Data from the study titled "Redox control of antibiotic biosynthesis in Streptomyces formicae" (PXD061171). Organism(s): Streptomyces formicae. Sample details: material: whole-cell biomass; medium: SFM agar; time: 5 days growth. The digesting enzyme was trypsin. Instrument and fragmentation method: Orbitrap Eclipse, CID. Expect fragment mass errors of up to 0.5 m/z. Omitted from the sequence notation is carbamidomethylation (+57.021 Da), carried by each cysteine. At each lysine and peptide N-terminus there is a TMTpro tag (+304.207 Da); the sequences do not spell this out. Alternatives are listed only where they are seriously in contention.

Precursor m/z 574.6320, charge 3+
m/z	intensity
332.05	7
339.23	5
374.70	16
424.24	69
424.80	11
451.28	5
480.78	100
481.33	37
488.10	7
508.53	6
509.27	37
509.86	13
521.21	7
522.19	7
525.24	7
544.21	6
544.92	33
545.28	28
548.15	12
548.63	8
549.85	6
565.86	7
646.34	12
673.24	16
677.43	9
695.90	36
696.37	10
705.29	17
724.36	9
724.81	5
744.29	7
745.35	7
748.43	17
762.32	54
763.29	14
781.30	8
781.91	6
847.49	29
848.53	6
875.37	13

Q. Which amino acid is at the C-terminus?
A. A, that is, alanine.

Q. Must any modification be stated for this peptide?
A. No reportable modification.

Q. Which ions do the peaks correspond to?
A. 332.05 (y4) | 545.28 (y7) | 705.29 (y8) | 762.32 (y9) | 875.37 (y10) | 677.43 (b4) | 748.43 (b5) | 374.70 (b5 2+) | 847.49 (b6) | 424.24 (b6 2+) | 480.78 (b7 2+) | 509.27 (b8 2+) | 646.34 (b11 2+) | 695.90 (b12 2+) | 724.36 (b13 2+) | 781.30 (b14 2+) | 763.29 (y9 13C) | 848.53 (b6 13C)

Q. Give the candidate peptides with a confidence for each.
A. GDTVAVIGCGGVGNAA (near certain)

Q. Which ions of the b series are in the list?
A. b4, b5, b6, b7, b8, b11, b12, b13 and b14.

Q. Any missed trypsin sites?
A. There are none.